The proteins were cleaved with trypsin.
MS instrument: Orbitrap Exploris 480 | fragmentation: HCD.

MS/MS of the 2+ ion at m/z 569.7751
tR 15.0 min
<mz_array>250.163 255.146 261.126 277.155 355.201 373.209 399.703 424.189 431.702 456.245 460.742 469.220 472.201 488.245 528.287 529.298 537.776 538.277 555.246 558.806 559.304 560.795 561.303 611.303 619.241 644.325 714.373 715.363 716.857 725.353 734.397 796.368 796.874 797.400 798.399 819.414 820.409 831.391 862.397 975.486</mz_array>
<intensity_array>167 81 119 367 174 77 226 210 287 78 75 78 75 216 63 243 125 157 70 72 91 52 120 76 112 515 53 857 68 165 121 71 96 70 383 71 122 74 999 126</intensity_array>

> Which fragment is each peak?
- 373.209: y3
- 529.298: y5
- 644.325: y6
- 715.363: y7
- 862.397: y8
- 431.702: y8^2
- 975.486: y9
- 488.245: y9^2
- 277.155: b2
- 424.189: b3
- 355.201: y3-H2O
- 798.399: y8-CH4SO
- 399.703: y8-CH4SO^2
- 456.245: y9-CH4SO^2
- 831.391: b8-CH4SO
- 537.776: parent-CH4SO^2
- 261.126: internal-LM(+15.99)
- 538.277: parent-CH4SO^2+i

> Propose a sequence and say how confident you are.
{"YLM(+15.99)AN(+0.98)GVEPK": 0.99}